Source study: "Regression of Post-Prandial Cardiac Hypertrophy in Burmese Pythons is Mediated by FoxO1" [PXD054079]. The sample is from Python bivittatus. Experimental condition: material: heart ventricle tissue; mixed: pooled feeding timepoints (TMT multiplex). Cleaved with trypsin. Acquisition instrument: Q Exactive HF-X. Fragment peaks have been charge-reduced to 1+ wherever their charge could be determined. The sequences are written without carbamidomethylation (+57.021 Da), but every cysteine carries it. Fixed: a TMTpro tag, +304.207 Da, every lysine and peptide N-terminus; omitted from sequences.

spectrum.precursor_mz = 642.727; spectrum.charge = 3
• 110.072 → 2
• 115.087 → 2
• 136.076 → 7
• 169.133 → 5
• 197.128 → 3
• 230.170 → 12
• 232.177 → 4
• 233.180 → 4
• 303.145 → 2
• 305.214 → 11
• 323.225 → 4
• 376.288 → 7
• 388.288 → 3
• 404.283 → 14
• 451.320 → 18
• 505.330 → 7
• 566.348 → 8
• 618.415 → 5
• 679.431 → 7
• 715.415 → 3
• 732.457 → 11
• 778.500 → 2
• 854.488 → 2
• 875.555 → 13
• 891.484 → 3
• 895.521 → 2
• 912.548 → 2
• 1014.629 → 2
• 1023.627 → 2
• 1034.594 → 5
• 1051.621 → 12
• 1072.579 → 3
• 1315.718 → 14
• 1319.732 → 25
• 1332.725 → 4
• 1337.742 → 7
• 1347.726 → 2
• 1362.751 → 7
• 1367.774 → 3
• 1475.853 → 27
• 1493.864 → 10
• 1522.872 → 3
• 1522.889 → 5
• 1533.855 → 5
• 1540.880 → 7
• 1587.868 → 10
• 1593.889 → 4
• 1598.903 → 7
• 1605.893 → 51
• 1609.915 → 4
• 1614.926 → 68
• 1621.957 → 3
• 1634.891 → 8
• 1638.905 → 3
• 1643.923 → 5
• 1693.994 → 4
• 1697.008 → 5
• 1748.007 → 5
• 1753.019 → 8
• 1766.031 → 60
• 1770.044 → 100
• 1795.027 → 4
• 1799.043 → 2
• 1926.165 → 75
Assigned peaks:
precursor	1926.165
b10	1475.853
y1	451.320
b1	404.283
y5	875.555
b6	1051.621
whole tag	305.214
b4	732.457
y2	566.348
y3	679.431
imm Y	136.076
b2	505.330
a1	376.288
b3	618.415
b6-NH3	1034.594
y10	1522.889
b5	895.521
y6-NH3	1014.629
a6	1023.627
y4	778.500
Rank 1: VTLNYRPVIDK (confidence 99%)
PTMs: only the fixed ones; Chemical formula: C76[13C]14H150N18[15N]4O23; Bonds covered: 10 of 10; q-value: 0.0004; Precursor neutral mass: 1925.159 Da; Residues the ladder does not order: none